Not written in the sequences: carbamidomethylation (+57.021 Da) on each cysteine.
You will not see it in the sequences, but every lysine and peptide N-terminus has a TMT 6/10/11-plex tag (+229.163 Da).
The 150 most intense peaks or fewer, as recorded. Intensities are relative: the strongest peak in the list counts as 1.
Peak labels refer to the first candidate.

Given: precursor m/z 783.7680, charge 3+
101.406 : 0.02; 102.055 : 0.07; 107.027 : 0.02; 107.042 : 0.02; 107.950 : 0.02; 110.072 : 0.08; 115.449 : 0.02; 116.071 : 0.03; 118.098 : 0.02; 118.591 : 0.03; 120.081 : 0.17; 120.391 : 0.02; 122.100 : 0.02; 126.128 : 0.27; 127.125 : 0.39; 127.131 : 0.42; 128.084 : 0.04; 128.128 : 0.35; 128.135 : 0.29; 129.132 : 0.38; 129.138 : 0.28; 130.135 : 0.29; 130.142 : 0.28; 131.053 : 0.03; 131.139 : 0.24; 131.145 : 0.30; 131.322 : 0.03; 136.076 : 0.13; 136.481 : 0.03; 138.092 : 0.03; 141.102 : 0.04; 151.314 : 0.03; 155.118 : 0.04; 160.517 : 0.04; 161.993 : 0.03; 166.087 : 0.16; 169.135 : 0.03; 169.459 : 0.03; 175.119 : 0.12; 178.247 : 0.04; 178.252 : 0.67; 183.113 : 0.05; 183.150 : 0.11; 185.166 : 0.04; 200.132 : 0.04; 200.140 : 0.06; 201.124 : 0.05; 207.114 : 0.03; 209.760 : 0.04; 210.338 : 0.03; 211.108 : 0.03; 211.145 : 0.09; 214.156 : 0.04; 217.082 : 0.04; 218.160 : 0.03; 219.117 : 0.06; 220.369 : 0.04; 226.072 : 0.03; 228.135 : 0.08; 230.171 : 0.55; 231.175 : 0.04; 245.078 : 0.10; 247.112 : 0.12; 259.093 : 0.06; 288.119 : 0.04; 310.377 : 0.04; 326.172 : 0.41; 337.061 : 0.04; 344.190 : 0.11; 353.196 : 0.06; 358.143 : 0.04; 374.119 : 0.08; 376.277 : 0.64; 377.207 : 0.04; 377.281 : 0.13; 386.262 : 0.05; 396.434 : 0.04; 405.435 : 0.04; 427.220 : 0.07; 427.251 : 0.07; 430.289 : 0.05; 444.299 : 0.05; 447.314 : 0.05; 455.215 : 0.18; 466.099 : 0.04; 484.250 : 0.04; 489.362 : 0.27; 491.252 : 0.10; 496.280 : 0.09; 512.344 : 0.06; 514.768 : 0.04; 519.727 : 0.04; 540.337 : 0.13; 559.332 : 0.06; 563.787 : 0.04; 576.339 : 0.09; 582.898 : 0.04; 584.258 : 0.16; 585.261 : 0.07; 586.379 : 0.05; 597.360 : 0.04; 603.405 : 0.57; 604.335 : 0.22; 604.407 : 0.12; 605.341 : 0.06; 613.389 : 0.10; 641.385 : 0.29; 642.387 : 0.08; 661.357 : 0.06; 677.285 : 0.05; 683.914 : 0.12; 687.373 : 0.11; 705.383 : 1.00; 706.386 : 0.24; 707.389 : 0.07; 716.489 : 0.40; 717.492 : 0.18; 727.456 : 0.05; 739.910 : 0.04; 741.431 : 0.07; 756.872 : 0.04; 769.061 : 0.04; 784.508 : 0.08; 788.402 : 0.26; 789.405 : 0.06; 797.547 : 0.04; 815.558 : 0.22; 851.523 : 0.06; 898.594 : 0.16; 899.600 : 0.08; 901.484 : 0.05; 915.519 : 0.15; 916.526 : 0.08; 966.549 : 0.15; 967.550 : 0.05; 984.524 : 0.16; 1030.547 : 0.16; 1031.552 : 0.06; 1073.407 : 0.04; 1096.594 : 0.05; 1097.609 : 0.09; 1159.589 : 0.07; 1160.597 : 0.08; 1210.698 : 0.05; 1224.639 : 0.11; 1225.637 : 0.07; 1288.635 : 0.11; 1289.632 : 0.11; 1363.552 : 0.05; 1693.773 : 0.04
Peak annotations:
705.383,b4
376.277,y1
603.405,y3
230.171,tag ion
127.131,reporter
326.172,internal PLD
716.489,y4
127.125,reporter
129.132,reporter
128.128,reporter
131.145,reporter
130.135,reporter
641.385,b4-CH4SO
128.135,reporter
129.138,reporter
130.142,reporter
126.128,reporter
489.362,y2
131.139,reporter
706.386,b4+i
815.558,y5
604.335,b3
717.492,y4+i
455.215,internal PLDE
1030.547,b7
584.258,internal PLDEE
898.594,y6-CH4SO
915.519,b6
966.549,b7-CH4SO
377.281,y1+i
540.337,b3-CH4SO
604.407,y3+i
1224.639,b9-CH4SO
1288.635,b9
1289.632,b9+i
687.373,b4-H2O
491.252,b2
576.339,a3
374.119,internal DEE
642.387,b4-CH4SO+i
1160.597,b8+i
899.600,y6-CH4SO+i
916.526,b6+i
707.389,b4+2i
102.055,immonium E
427.251,b2-CH4SO
427.220,internal TPLD
585.261,internal PLDEE+i
1225.637,b9-CH4SO+i
1159.589,b8
1031.552,b7+i
605.341,b3+i
851.523,b6-CH4SO
586.379,y3-NH3
967.550,b7-CH4SO+i
231.175,tag ion+i
377.207,b1
Shortlist:
#1 M[Oxidation]NLTPLDEEVM[Oxidation]VINLK [secure, 99%]
Chemical formula: C97[13C]8H179N21[15N]2O32S2
Precursor error: +3.6 ppm
Explained intensity: 67%
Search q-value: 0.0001
Neutral mass: 2348.282 Da
Residues the ladder does not order: P5-L6, V10-M11

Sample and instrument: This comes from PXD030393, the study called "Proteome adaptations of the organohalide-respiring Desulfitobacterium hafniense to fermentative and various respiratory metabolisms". This sample is of Desulfitobacterium hafniense DCB-2 origin. Sample conditions: strain: DCB-2; material: cells; extract: OFF-Gel peptide fraction; fraction: 01. Digestion protease: trypsin. How were the spectra acquired? On Orbitrap Fusion Lumos, using HCD.